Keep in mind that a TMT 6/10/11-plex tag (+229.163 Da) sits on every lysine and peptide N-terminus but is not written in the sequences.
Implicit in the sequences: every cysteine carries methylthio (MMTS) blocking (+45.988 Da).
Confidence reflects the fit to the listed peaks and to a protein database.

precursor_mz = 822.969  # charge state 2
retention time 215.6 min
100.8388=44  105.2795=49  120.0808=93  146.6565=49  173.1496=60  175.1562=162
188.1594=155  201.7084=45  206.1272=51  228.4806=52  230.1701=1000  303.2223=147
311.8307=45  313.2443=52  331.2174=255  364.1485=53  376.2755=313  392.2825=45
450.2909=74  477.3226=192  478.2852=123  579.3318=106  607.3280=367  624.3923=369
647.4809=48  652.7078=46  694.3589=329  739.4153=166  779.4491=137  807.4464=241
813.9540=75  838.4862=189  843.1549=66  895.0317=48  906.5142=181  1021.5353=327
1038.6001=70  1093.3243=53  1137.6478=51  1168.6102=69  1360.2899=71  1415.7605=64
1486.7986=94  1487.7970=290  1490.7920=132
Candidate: TFESLVDFTK (0.99)
Mods: only the fixed ones
Formula: C71[13C]8H123N13[15N]2O22
Intensity explained: 73%
Bond coverage: 9 of 9
Protein: 3-hydroxyacyl-CoA dehydrogenase (HADH, A0A5F9D038)
Protein positions: 289-298
Protein's organism: Oryctolagus cuniculus
Neutral mass: 1643.923 Da
Order taken from the database: none
Peak identities:
imm F 120.0808
whole tag 230.1701
a1 303.2223
b1 331.2174
int(FES) 364.1485
y1 376.2755
a2 450.2909
y2 477.3226
b2 478.2852
a3 579.3318
b3 607.3280
y3 624.3923
b4 694.3589
y4 739.4153
a5 779.4491
b5 807.4464
parent-H2O^2 813.9540
y5 838.4862
b6 906.5142
b7 1021.5353
y7 1038.6001
b8 1168.6102

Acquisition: The analysed material came from Oryctolagus cuniculus. The sample: strain: New Zealand White; material: left ventricular myocardium; tmt channels: daunorubicin-treated and saline control, 3 animals each. Cleavage enzyme: trypsin. Instrument used: Q Exactive. Fragmentation used: HCD.